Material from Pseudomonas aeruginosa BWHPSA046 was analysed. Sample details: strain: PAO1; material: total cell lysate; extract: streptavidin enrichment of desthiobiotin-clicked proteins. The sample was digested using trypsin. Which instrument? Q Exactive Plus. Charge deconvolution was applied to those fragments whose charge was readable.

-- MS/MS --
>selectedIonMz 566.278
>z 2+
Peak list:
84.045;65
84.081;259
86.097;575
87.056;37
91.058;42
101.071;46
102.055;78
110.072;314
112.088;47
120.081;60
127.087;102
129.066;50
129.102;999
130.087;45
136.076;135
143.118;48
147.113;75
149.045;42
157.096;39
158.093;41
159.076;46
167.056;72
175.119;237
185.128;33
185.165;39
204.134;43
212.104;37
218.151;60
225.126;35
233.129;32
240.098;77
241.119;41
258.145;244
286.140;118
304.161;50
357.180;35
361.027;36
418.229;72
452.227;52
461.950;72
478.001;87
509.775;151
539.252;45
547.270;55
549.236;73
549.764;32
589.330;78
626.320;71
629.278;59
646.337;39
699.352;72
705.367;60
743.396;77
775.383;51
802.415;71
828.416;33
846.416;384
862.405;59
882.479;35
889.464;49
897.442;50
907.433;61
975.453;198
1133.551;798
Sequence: (+57.02)-VEAEVEAEAK
Confidence: fair, 75%
Alternatives: VE(+57.02)AEVEAEAK, speculative, 5%
The site of the modification is ambiguous.
Source protein: Outer membrane porin F (oprF, P13794)
Location: 341-350
Taxon: Pseudomonas aeruginosa
Marked peaks for the leading candidate: E-H2O immonium = 84.045, K-NH3 immonium = 84.081, E immonium = 102.055, a1 = 129.102, y1-NH3 = 130.087, y1 = 147.113, b1 = 157.096, y2 = 218.151, a2 = 258.145, b2 = 286.140, b3 = 357.180, y4 = 418.229, y5 = 547.270, y6 = 646.337, y7 = 775.383, y8-H2O = 828.416, y8 = 846.416, y9 = 975.453